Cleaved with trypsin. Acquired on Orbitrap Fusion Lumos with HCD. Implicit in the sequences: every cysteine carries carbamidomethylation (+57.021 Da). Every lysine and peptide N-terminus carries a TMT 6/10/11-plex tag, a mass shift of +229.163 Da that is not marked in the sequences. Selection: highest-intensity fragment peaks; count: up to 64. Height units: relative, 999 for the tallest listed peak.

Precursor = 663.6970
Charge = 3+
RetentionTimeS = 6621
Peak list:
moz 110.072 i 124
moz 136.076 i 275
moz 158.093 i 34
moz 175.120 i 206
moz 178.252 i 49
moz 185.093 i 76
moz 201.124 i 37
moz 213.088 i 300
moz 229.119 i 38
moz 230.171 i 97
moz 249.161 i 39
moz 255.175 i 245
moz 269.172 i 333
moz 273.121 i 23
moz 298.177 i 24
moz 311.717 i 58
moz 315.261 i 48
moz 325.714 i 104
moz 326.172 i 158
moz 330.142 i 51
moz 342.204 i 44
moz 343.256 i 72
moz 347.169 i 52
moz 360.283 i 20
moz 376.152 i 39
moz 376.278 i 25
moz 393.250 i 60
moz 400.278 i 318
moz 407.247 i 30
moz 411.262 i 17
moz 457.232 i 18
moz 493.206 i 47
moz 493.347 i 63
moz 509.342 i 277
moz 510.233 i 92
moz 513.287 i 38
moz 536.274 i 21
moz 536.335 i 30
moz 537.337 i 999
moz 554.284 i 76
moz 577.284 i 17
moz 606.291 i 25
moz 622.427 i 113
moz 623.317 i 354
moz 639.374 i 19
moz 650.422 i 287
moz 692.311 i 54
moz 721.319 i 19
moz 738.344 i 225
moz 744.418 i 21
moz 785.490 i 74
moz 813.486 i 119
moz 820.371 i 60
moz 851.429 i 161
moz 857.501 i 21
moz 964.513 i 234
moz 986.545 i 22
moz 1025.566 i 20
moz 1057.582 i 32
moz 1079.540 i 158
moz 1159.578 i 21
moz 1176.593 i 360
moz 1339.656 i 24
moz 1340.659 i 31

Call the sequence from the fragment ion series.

A precursor at m/z 663.6970 with charge 3+ means a neutral mass of 1988.069 Da.

y ions read from the C-terminal end; the starting point is water plus a proton (19.018):
y1 175.120: +156.102 = R
y3 347.169: +172.049 = possibly D + G (order not shown)
y4 510.233: +163.064 = Y
y5 623.317: +113.084 = L/I
y6 738.344: +115.027 = D
y7 851.429: +113.085 = L/I
y8 964.513: +113.084 = L/I
y9 1079.540: +115.027 = D
y10 1176.593: +97.053 = P
y11 1339.656: +163.063 = Y
Taking the last y ion from MH+ leaves 649.42 = a gap of unknown composition

b series from the N-terminal end, starting value H+ (1.007):
b1 343.256: +342.249 = L/I with the terminal +229.16
b2 400.278: +57.022 = G
b3 537.337: +137.059 = H
b4 650.422: +113.085 = L/I
b5 813.486: +163.064 = Y
b7 1025.566: +212.080 = possibly D + P (order not shown)

From these steps alone: LGHLYPDLLDLY(172.049 Da)R. Each L may be isoleucine.

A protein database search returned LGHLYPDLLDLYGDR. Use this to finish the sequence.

- GD: calculated 172.048, observed 172.049
Its calculated mass is 1988.057 Da, and the precursor gives 1988.069.

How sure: very strong, 99%
Fragment matches: 110.072: imm H, 136.076: imm Y, 158.093: y1-NH3+, 175.120: y1+, 185.093: internal PD-CO, 201.124: internal DL-CO, 213.088: internal PD, 229.119: internal DL, 230.171: whole tag, 269.172: b3++, 273.121: y2-NH3+, 315.261: a1+, 325.714: b4++, 326.172: internal PDL, 330.142: y3-NH3+, 342.204: internal DLL, 343.256: b1+, 347.169: y3+, 376.152: internal YPD, 400.278: b2+, 407.247: b5++, 457.232: internal DLLD, 493.206: y4-NH3+, 509.342: a3+, 510.233: y4+, 513.287: b7++, 537.337: b3+, 554.284: internal PDLLD, 606.291: y5-NH3+, 622.427: a4+, 623.317: y5+, 650.422: b4+, 721.319: y6-NH3+, 738.344: y6+, 785.490: a5+, 813.486: b5+, 851.429: y7+, 964.513: y8+, 1025.566: b7+, 1079.540: y9+, 1159.578: y10-NH3+, 1176.593: y10+, 1339.656: y11+, 1340.659: y11+ M+1